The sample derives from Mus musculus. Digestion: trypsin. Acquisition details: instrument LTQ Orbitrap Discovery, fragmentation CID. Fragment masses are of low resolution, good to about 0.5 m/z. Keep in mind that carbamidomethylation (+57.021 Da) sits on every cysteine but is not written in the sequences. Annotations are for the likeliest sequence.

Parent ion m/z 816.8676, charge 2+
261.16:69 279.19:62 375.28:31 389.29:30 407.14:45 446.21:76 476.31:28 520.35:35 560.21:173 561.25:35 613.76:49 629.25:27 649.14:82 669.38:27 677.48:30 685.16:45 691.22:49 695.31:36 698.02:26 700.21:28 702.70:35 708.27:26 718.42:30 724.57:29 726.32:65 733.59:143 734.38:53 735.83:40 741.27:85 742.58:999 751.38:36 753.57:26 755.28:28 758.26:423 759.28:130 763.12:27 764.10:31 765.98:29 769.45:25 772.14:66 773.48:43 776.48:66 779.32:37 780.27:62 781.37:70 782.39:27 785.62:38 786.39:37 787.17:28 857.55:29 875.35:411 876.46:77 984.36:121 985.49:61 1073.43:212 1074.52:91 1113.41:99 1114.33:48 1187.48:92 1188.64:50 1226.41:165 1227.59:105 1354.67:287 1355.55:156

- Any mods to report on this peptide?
  Yes. Modification entry: oxidation on M1.

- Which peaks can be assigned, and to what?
  y(2) +EM	279.19
y(3) +Q	407.14
y(5) +EL	649.14
y(7) +PE	875.35
y(9) +PT	1073.43
y(10) +N	1187.48
b(2) +M[+15.9949]L	261.16
b(4) +GQ	446.21
b(5) +N	560.21
b(7) +PT	758.26
b(9) +PE	984.36
b(10) +E	1113.41
b(11) +L	1226.41
b(12) +Q	1354.67
b(7)-17	741.27
a(6)	629.25
b(5) isotope	561.25
b(7) isotope	759.28
y(7) isotope	876.46
b(9) isotope	985.49
y(9) isotope	1074.52
b(10) isotope	1114.33
y(10) isotope	1188.64
b(11) isotope	1227.59

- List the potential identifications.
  {"M[+15.9949]LGQNPTPEELQEM": "99%"}

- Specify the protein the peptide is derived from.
  Troponin C, slow skeletal and cardiac muscles (Tnnc1, P19123), residues 47 to 60.

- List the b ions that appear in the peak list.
  b2, b4, b5, b7, b9, b10, b11 and b12.